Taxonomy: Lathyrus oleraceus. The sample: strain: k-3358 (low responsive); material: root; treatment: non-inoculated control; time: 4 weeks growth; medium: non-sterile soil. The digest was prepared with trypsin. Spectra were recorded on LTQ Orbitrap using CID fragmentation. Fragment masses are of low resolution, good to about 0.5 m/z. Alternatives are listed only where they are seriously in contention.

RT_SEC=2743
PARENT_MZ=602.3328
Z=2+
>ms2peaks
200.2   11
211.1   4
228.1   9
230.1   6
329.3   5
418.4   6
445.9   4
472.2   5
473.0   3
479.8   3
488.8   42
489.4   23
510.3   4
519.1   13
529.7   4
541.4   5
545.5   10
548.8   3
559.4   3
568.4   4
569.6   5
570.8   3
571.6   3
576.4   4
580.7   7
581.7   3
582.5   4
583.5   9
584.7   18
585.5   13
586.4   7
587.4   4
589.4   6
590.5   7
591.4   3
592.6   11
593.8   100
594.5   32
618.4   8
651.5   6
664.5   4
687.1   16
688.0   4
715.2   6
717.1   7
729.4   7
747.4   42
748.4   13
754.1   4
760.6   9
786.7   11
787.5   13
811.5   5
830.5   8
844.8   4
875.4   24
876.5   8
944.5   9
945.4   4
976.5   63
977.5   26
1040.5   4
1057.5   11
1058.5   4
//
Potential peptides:
1) NITKEEASAIK 0.99
Mods: none
Chemical formula: C51H90N14O19
Precursor mass error: +0.3 ppm
Intensity explained: 62%
Backbone bonds with an ion: 9 of 10
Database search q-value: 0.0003
Source protein: 60S ribosomal protein L4 (KIW84_061902, A0A9D4W4E5)
Protein positions: 365-375
Taxon: Pisum sativum
Measured neutral mass: 1202.651 Da
Identified fragments: 200.2: a2 | 211.1: b2-NH3 | 228.1: b2 | 329.3: b3 | 418.4: y4 | 472.2: y5-NH3 | 488.8: y9^2+ | 489.4: y5 | 545.5: y10^2+ | 568.4: b5-H2O | 593.8: precursor-H2O^2+ | 618.4: y6 | 715.2: b6 | 729.4: y7-H2O | 747.4: y7 | 748.4: y7 13C | 875.4: y8 | 876.5: y8 13C | 944.5: b9 | 945.4: b9 13C | 976.5: y9 | 977.5: y9 13C | 1040.5: b10-NH3 | 1057.5: b10 | 1058.5: b10 13C